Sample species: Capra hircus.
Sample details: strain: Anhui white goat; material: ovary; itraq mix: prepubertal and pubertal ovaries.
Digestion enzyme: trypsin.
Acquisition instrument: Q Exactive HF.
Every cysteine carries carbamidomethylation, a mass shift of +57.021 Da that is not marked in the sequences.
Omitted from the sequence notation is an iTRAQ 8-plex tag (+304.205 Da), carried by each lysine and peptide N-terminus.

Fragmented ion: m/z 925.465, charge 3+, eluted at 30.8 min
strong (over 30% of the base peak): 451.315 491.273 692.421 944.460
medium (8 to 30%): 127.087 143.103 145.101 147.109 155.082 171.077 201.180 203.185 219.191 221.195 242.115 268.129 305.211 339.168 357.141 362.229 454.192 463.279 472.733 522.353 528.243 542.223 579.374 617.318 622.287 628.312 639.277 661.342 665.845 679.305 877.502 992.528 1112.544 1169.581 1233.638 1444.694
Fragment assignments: 451.32 is y1, 522.35 is y2, 579.37 is y3, 692.42 is y4, 877.50 is y6, 992.53 is y7, 1233.64 is y10, 617.32 is y10 2+, 665.85 is y11 2+, 362.23 is b1, 491.27 is b2, 661.34 is b4, 944.46 is b7, 1112.54 is b9, 1169.58 is b10, 1444.69 is b13, 463.28 is a2, 127.09 is GP-CO internal, 155.08 is GP internal, 171.08 is P[+15.9949]G internal, 242.12 is QP[+15.9949] internal, 268.13 is P[+15.9949]GP internal, 357.14 is P[+15.9949]GAD internal, 454.19 is P[+15.9949]GP[+15.9949]P[+15.9949]G internal, 305.21 is whole tag
Best candidate: GEP[+15.9949]GP[+15.9949]P[+15.9949]GPAGFAGPP[+15.9949]GADGQP[+15.9949]GAK (75%)
Precursor neutral mass: 2773.373 Da